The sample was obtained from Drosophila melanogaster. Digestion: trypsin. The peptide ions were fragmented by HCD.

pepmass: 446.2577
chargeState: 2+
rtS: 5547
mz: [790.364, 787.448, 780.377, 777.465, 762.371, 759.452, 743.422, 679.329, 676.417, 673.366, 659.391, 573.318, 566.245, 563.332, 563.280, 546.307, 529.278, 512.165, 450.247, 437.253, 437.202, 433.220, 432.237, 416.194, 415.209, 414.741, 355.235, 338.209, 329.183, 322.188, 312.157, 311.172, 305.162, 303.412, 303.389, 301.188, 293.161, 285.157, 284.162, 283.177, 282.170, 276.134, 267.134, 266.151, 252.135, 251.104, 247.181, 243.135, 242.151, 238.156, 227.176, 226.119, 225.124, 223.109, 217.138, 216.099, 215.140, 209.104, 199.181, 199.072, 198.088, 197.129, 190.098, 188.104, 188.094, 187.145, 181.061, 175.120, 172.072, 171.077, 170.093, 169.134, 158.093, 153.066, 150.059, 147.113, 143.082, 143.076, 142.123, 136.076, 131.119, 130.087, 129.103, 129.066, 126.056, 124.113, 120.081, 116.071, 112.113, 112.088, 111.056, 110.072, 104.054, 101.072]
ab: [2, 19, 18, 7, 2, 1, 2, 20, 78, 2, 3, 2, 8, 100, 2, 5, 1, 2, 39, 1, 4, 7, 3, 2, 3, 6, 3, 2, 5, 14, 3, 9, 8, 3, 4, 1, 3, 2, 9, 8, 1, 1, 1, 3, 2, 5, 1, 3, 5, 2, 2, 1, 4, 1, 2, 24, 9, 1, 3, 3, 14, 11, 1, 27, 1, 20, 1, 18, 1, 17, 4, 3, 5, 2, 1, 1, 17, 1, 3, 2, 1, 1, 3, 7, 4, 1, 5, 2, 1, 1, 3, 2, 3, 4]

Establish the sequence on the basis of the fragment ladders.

Precursor neutral mass is 890.501 Da (m/z 446.2577, charge state 2+).

Series: y; read from: C-terminus; start: water plus a proton (19.018):
y1 175.120: +156.102 = R
y2 322.188: +147.068 = F
y3 450.247: +128.059 = Q
y4 563.332: +113.085 = L/I
y5 676.417: +113.085 = L/I
y6 777.465: +101.048 = T
How far from the last y ion to MH+? 114.04 = N

Starting from a proton (1.007), the b series reads from the N-terminus:
b2 216.099: +215.092 = a gap, perhaps N + T, or Q + S
b3 329.183: +113.084 = L/I

The matching peptide is NTLLQFR; 890.497 Da is its calculated mass. Caveat: nothing in these steps tells L from I.

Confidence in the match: very strong
Marked peaks: 101.072 -> immonium Q, 112.088 -> immonium R-NH3, 120.081 -> immonium F, 158.093 -> y1-NH3, 175.120 -> y1, 187.145 -> internal-TL-CO, 188.104 -> a2, 197.129 -> internal-TL-H2O, 198.088 -> b2-H2O, 199.072 -> b2-NH3, 199.181 -> internal-LL-CO, 215.140 -> internal-TL, 216.099 -> b2, 227.176 -> internal-LL, 242.151 -> internal-LQ, 276.134 -> internal-QF, 282.170 -> y4(2+), 301.188 -> a3, 305.162 -> y2-NH3, 311.172 -> b3-H2O, 312.157 -> b3-NH3, 322.188 -> y2, 329.183 -> b3, 355.235 -> internal-LLQ, 432.237 -> y3-H2O, 433.220 -> y3-NH3, 437.253 -> prec-H2O(2+), 450.247 -> y3, 546.307 -> y4-NH3, 563.332 -> y4, 659.391 -> y5-NH3, 676.417 -> y5, 759.452 -> y6-H2O, 777.465 -> y6